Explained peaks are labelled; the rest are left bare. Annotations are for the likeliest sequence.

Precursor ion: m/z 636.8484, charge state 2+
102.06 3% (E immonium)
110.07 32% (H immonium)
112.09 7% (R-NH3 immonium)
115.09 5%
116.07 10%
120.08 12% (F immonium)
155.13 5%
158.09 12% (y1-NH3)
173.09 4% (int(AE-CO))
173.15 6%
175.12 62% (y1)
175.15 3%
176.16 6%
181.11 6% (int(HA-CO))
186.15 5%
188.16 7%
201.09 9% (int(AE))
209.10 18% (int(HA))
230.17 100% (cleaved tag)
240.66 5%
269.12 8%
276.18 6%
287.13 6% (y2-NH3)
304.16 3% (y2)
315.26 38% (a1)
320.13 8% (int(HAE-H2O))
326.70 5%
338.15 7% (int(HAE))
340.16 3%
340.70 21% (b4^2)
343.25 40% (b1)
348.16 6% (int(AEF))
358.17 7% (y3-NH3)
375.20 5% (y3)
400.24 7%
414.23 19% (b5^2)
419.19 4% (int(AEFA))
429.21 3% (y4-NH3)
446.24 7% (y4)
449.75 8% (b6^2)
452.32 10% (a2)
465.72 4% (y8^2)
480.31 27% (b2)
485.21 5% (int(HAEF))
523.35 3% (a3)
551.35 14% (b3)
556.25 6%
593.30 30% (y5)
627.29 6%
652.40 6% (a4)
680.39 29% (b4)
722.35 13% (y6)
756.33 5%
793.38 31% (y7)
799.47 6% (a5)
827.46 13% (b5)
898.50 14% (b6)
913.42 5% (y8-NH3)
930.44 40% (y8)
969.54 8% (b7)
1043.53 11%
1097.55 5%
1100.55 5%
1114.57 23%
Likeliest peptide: [+229.1629]-LHAEFAAER
Match probability: 99%
Calculated monoisotopic mass: 1271.6825 Da; Mass error: -0.2 ppm; Share of listed intensity explained: 83%; Cleavages seen: 8 of 8; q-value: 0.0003; Protein: dCTP pyrophosphatase 1 (DCTPP1, Q9H773); Residues the ladder does not order: none

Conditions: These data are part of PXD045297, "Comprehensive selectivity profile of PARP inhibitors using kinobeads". Sampled organism(s): Homo sapiens. Sample details: material: lysate mix of HEK293, K-562, HepG2 cells and placenta; method: kinobeads pull-down, TMT labelled. The digesting enzyme was trypsin.